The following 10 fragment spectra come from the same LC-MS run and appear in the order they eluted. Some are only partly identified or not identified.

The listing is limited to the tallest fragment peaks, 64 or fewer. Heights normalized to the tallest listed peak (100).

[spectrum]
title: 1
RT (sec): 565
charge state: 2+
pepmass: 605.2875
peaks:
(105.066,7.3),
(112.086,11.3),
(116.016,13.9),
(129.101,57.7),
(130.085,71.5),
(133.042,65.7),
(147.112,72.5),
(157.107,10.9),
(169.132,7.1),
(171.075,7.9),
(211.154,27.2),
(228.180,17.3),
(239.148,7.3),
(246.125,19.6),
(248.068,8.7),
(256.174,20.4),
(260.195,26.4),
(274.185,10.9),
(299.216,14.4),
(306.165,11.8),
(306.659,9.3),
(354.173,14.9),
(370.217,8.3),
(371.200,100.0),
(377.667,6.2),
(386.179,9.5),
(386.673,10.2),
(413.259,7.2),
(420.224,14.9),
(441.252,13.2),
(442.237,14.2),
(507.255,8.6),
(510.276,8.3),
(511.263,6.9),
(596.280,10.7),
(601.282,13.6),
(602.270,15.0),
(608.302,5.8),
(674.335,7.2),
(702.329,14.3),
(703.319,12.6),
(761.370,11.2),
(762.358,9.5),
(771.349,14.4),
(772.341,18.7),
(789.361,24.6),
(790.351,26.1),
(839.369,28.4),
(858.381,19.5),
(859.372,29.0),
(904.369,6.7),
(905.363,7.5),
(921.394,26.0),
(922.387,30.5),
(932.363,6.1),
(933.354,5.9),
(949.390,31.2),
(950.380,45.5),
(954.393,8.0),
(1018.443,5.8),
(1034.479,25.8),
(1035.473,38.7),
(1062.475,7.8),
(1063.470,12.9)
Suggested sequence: RVN[Deamidated]AC[Carbamidomethyl]TSC[Carbamidomethyl]IK
ID confidence: 0.90
Formula: C47H84N16O17S2
Calculated monoisotopic mass: 1208.5642 Da
Explained intensity: 57%
Bonds covered: 8 of 9
Measured neutral mass: 1208.560 Da
Marked peaks: y1 (147.112), y2 (260.195), y3 (420.224), y4 (507.255), y5 (608.302), y7 (839.369), y8 (954.393), b2 (256.174), b3 (371.200), b4 (442.237), b5 (602.270), b6 (703.319), b7 (790.351), b8 (950.380), y1-H2O (129.101), y1-NH3 (130.085), b2-NH3 (239.148), b3-NH3 (354.173), b7-H2O (772.341), b7-H2O(2+) (386.673), b8-H2O (932.363), b8-NH3 (933.354), a2 (228.180), p-H2O(2+) (596.280), internal SC[Carbamidomethyl] (248.068), imm R-NH3 (112.086), imm C(cam) (133.042)

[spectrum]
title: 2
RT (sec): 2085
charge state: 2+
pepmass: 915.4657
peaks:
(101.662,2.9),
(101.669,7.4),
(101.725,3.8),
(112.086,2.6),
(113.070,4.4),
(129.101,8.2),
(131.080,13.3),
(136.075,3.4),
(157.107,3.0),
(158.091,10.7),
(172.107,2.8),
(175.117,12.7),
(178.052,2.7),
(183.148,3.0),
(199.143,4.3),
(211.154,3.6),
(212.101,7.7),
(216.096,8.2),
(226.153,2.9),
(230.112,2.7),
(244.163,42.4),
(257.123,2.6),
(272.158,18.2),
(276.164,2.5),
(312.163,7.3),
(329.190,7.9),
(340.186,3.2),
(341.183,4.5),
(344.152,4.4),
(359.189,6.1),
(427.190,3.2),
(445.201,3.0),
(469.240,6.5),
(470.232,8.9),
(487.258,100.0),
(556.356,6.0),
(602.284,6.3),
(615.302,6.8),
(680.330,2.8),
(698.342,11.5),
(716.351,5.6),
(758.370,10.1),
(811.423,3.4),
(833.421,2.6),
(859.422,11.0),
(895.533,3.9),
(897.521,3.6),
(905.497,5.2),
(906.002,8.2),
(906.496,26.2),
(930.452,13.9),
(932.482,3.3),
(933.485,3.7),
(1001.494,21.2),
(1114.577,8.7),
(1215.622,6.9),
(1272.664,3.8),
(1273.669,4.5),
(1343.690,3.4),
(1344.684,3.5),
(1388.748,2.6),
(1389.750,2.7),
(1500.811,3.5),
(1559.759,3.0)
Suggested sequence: [Carbamidomethyl]-TLSQQTLAATGVDPNTR
ID confidence: 0.70
Measured neutral mass: 1828.917 Da
Marked peaks: y1 (175.117), y2 (276.164), y4 (487.258), y5 (602.284), y7 (758.370), y8 (859.422), y9 (930.452), y10 (1001.494), y11 (1114.577), y12 (1215.622), b2 (272.158), b3 (359.189), b5 (615.302), b6 (716.351), y1-H2O (157.107), y1-NH3 (158.091), y4-NH3 (470.232), b3-H2O (341.183), b4-H2O (469.240), b6-H2O (698.342), b7-H2O (811.423), a1 (131.080), a2 (244.163), internal PN (212.101), internal SQ (216.096), internal QT (230.112), internal QQ (257.123), internal SQQ (344.152), internal SQQT (445.201), imm R-NH3 (112.086)

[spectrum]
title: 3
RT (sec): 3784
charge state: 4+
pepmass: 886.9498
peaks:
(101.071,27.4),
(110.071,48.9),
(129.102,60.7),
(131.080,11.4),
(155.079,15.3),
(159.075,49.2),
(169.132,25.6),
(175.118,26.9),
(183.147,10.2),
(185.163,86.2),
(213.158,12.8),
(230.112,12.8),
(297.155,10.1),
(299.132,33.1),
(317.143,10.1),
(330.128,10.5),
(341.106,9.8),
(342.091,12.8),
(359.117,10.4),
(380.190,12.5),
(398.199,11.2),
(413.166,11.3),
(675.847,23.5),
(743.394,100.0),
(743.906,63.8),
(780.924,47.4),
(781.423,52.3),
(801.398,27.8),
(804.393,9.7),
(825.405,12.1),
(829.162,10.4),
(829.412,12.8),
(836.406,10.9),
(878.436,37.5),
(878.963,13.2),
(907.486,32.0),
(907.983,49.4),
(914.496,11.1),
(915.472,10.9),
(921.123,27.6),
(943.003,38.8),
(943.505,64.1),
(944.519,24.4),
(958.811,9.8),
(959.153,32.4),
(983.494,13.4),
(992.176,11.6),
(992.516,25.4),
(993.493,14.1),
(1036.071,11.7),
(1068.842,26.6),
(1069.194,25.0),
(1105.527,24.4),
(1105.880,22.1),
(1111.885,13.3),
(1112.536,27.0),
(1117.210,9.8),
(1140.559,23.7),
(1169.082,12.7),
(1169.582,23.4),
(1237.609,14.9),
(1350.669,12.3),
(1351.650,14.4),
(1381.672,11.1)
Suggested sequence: LVQDDVLSSIHIEEHEVDARDTKLGPEEITR via the M+1 peak
ID confidence: 0.90
Formula: C151H247N43O55
Calculated monoisotopic mass: 3542.7853 Da
Explained intensity: 35%
Bonds covered: 11 of 30
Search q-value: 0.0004
Measured neutral mass: 3543.770 Da (M+1 peak)
Marked peaks: y1 (175.118), y7 (801.398), y8 (914.496), y13(2+) (743.394), y17(2+) (983.494), y19(2+) (1112.536), y20(2+) (1169.082), y21(2+) (1237.609), y21(3+) (825.405), y24(3+) (921.123), y25(3+) (958.811), b2 (213.158), a2 (185.163), internal DDV (330.128), internal QDD (359.117), internal HIE (380.190), internal GPEE (413.166), imm Q (101.071), imm H (110.071), y25(3+) iso1 (959.153), y20(2+) iso1 (1169.582)

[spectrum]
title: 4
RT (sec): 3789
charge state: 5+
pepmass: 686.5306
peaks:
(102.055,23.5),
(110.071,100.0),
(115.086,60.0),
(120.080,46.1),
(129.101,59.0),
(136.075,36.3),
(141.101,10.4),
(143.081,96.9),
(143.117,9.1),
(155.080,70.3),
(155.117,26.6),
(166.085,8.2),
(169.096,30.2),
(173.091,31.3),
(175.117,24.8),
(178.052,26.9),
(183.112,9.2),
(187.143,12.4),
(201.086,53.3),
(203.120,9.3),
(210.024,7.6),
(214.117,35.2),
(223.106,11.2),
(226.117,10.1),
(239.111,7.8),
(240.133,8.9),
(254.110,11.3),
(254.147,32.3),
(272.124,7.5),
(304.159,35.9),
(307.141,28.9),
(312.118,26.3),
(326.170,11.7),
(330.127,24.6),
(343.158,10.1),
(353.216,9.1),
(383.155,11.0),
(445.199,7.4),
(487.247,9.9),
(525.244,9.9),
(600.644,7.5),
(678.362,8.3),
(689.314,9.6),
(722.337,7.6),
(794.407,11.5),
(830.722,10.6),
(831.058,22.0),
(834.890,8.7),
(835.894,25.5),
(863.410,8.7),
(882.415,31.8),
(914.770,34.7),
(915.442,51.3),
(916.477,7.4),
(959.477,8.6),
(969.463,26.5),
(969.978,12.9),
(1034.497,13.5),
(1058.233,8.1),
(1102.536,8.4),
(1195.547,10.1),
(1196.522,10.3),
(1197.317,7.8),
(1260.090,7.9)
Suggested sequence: AAAEEAAAPGVVGEHEGLVSEGDRVVTHYFAC[Carbamidomethyl]K via the M+2 peak
ID confidence: 0.90
Formula: C148H228N42O50S
Calculated monoisotopic mass: 3425.6310 Da
Explained intensity: 54%
Bonds covered: 12 of 32
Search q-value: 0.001
Measured neutral mass: 3427.617 Da (M+2 peak)
Marked peaks: y2 (307.141), y4 (525.244), y14(2+) (834.890), y17(2+) (969.463), y19(2+) (1102.536), y21(2+) (1195.547), y23(3+) (863.410), y24(3+) (882.415), y25(3+) (914.770), b2 (143.081), b3 (214.117), b4 (343.158), y1-H2O (129.101), a2 (115.086), internal APG (226.117), internal AAP (240.133), internal AAE-H2O (254.110), internal PGV (254.147), internal AAE (272.124), internal AEE-H2O (312.118), internal AEE (330.127), internal PGVV (353.216), imm E (102.055), imm H (110.071), imm F (120.080), imm Y (136.075)

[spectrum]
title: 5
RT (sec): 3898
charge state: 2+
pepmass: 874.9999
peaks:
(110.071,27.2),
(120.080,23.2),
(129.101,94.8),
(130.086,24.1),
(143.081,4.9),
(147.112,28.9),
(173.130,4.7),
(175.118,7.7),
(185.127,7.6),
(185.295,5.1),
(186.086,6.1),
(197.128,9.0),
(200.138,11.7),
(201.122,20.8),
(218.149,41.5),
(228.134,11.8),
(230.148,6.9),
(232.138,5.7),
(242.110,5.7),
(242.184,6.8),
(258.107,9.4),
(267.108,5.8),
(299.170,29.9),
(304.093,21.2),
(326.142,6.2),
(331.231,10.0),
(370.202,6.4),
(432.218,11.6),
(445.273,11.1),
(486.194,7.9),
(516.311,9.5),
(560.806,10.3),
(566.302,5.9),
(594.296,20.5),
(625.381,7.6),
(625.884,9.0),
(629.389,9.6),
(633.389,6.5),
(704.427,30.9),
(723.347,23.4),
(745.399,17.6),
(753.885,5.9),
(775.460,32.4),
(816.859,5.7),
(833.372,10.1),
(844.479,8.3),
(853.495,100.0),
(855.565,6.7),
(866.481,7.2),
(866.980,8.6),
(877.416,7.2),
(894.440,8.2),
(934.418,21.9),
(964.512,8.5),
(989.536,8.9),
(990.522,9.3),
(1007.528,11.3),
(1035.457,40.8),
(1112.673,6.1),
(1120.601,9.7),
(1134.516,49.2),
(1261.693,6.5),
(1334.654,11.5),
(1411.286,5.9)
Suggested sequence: LGGSAAHEK[Carbamyl]LLLANLAK
ID confidence: 0.80
Alternative assignments: [Carbamyl]-LGGSAAHEKLLLANLAK 0.05
The fragments leave the site open.
Measured neutral mass: 1747.985 Da
Marked peaks under the best match: y1 (147.112), y2 (218.149), y3 (331.231), y4 (445.273), y5 (516.311), y6 (629.389), y8 (855.565), b3 (228.134), b7 (594.296), b8 (723.347), b9 (894.440), b10 (1007.528), b11 (1120.601), b11(2+) (560.806), y1-H2O (129.101), y1-NH3 (130.086), y2-NH3 (201.122), b9-NH3 (877.416), a3 (200.138), a7 (566.302), p-NH3(2+) (866.481), internal LAN (299.170), imm H (110.071), p-NH3(2+) iso1 (866.980)

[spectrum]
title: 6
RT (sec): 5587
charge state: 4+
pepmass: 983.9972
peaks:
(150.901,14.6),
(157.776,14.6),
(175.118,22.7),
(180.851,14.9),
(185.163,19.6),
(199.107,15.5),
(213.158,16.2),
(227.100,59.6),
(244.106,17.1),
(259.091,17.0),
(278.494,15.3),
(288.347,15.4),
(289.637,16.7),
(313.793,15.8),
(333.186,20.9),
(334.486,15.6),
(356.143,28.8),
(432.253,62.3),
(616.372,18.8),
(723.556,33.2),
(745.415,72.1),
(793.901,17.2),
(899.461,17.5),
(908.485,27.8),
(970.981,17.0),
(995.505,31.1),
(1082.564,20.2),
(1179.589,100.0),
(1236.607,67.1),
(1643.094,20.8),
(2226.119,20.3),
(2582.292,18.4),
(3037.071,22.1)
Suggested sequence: VLAM[Oxidation]LRGEKEDVLDLVLEPEEATEGPSSYEAIVASR via the M+1 peak
ID confidence: 0.85
Formula: C170H279N43O61S
Calculated monoisotopic mass: 3930.9772 Da
Explained intensity: 66%
Bonds covered: 10 of 35
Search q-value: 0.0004
Measured neutral mass: 3931.960 Da (M+1 peak)
Marked peaks: y1 (175.118), y3 (333.186), y4 (432.253), y6 (616.372), y7 (745.415), y8 (908.485), y9 (995.505), y11 (1179.589), y12 (1236.607), b2 (213.158), b24(3+) (899.461), a2 (185.163), internal EP-CO (199.107), internal EP (227.100), internal EE (259.091), internal EPE (356.143)

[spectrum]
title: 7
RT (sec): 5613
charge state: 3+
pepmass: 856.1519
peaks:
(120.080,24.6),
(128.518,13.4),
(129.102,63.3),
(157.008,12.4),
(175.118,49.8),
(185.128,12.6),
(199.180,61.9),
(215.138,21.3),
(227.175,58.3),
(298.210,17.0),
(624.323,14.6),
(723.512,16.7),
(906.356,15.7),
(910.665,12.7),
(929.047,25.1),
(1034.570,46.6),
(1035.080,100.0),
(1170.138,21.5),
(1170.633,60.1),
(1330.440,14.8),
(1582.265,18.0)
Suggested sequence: ILAAEPDAVLLIVGGGPYEKDLRR via the M+1 peak
ID confidence: 0.60
Measured neutral mass: 2565.434 Da (M+1 peak)
Marked peaks: y1 (175.118), y11(2+) (624.323), y19(2+) (1034.570), y22(2+) (1170.138), b2 (227.175), b3 (298.210), a2 (199.180), y19(2+) iso1 (1035.080), y22(2+) iso1 (1170.633)

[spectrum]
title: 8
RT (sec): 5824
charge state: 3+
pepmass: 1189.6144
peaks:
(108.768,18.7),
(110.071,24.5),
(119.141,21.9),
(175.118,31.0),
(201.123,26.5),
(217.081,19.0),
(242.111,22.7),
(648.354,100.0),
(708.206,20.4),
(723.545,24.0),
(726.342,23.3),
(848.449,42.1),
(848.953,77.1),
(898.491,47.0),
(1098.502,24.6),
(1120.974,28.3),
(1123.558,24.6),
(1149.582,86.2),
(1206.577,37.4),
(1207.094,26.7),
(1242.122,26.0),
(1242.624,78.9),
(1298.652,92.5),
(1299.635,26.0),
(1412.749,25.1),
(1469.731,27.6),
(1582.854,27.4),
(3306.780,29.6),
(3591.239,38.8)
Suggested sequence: LSEEGIDLLLADSTN[Deamidated]AEVPGFVPPERDISNVLR
ID confidence: 0.45
Alternative assignments: LSEEGIDLLLADSTNAEVPGFVPPERDISNVLR via the M+1 peak 0.10; LSEEGIDLLLADSTNAEVPGFVPPERDISN[Deamidated]VLR 0.05
The 1 Da shift has two readings: isotope or deamidation.
Measured neutral mass: 3565.821 Da
Marked peaks under the best match: y1 (175.118), y11(2+) (648.354), y15(2+) (848.449), y21(2+) (1149.582), y22(2+) (1207.094), y23(2+) (1242.624), b2 (201.123), y15(2+) iso1 (848.953)

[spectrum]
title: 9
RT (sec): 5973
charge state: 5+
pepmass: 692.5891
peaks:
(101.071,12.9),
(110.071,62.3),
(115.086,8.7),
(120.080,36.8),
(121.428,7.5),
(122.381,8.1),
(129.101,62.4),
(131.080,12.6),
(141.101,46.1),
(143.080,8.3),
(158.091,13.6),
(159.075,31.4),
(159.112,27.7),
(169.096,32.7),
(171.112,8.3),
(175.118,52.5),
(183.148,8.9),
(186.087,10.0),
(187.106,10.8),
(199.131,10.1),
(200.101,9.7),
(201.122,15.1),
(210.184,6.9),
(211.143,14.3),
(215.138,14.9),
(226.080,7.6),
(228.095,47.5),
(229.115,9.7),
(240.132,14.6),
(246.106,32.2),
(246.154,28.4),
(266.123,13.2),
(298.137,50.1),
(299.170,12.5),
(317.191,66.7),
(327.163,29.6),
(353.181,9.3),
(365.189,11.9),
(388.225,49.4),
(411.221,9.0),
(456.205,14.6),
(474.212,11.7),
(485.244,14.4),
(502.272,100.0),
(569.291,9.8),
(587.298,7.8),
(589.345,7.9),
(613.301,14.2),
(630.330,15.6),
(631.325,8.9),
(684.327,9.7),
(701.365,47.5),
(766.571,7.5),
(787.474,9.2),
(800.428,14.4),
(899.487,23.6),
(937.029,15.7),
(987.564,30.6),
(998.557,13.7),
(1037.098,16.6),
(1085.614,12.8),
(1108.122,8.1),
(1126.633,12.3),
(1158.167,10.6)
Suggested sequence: TGSVELPAEIFGVEKISIPLIHQVVVAQNAAAR via the M+2 peak
ID confidence: 0.90
Formula: C156H258N42O46
Calculated monoisotopic mass: 3455.9140 Da
Explained intensity: 81%
Bonds covered: 15 of 32
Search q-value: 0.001
Measured neutral mass: 3457.909 Da (M+2 peak)
Marked peaks: y1 (175.118), y2 (246.154), y3 (317.191), y4 (388.225), y5 (502.272), y6 (630.330), y7 (701.365), y8 (800.428), y9 (899.487), y10 (998.557), y11 (1126.633), b2 (159.075), b3 (246.106), b5 (474.212), b6 (587.298), y1-NH3 (158.091), y5-NH3 (485.244), y6-NH3 (613.301), y7-NH3 (684.327), b3-H2O (228.095), b4-H2O (327.163), b5-H2O (456.205), b6-H2O (569.291), a2 (131.080), internal AA-CO (115.086), internal PA-CO (141.101), internal AA (143.080), internal SV-CO (159.112), internal PA (169.096), internal VA (171.112), internal LP-CO (183.148), internal NA (186.087), internal SV (187.106), internal AQ (200.101), internal IS (201.122), internal LP (211.143), internal VE (229.115), internal HQ (266.123), internal PAE (298.137), internal VAQ (299.170), internal HQV (365.189), internal ELPA (411.221), internal PLIHQ (589.345), imm Q (101.071), imm H (110.071), imm F (120.080)

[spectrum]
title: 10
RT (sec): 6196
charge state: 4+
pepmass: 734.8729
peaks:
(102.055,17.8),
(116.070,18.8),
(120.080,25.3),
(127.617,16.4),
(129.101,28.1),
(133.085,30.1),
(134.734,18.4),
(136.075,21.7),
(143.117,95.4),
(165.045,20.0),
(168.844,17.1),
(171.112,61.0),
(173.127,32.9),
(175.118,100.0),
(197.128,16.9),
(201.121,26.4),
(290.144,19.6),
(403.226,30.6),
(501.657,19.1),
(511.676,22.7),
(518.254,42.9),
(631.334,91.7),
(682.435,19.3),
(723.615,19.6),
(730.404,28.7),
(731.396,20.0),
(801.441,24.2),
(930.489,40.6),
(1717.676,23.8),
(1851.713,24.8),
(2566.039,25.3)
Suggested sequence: AVVDVSEELKSLSSTMESIEAVLDLDR via the M+1 peak
ID confidence: 0.90
Formula: C124H211N31O48S
Calculated monoisotopic mass: 2934.4743 Da
Explained intensity: 61%
Bonds covered: 9 of 26
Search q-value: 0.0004
Measured neutral mass: 2935.462 Da (M+1 peak)
Marked peaks: y1 (175.118), y2 (290.144), y3 (403.226), y4 (518.254), y5 (631.334), y6 (730.404), y7 (801.441), y8 (930.489), b2 (171.112), a2 (143.117), internal SL-CO (173.127), internal SL (201.121), imm E (102.055)

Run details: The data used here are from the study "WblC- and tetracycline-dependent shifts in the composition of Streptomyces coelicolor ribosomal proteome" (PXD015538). Organism(s): Streptomyces coelicolor A3(2). Recorded for this sample: strain: A3(2); material: 70S ribosome fraction; genotype: wild type; treatment: untreated. Protein cleavage by trypsin. Precursors were fragmented using HCD; instrument: Q Exactive.